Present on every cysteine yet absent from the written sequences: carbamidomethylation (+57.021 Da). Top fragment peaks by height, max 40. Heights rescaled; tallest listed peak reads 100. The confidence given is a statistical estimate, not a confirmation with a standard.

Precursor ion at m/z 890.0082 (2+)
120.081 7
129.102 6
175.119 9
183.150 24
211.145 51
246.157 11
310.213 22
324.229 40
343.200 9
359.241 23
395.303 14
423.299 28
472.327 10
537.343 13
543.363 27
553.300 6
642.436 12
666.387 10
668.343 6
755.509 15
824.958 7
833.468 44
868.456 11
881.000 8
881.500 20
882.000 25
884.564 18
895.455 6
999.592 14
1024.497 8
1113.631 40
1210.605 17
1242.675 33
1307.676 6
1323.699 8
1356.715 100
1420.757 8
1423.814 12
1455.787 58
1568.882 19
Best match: LPIVNENDELVAIIAR (prob. 0.99)
Elemental formula: C79H135N21O25; Monoisotopic mass: 1777.9938 Da; Bond coverage: 15 of 15; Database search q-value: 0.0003; Source protein: Inosine-5'-monophosphate dehydrogenase 2 (Impdh2, P24547); Residues: 209-224; Organism: Mus musculus; Observed mass: 1778.002 Da; Order not shown by the fragments: none
Matched peaks: 175.119 (y1) | 183.150 (a2) | 211.145 (b2) | 246.157 (y2) | 310.213 (int PIV) | 324.229 (b3) | 359.241 (y3) | 395.303 (a4) | 423.299 (b4) | 472.327 (y4) | 537.343 (b5) | 543.363 (y5) | 553.300 (int PIVNE) | 642.436 (y6) | 666.387 (b6) | 755.509 (y7) | 824.958 (y15-NH3²⁺) | 833.468 (y15²⁺) | 881.000 (precursor-H2O²⁺) | 881.500 (precursor-NH3²⁺) | 882.000 (precursor-NH3²⁺ M+1) | 884.564 (y8) | 895.455 (b8) | 999.592 (y9) | 1024.497 (b9) | 1113.631 (y10) | 1242.675 (y11) | 1307.676 (b12) | 1356.715 (y12) | 1420.757 (b13) | 1455.787 (y13) | 1568.882 (y14)

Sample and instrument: The biological material was derived from Mus musculus. Digestion: trypsin. Fragment spectra were generated by HCD and measured on Orbitrap Fusion Lumos.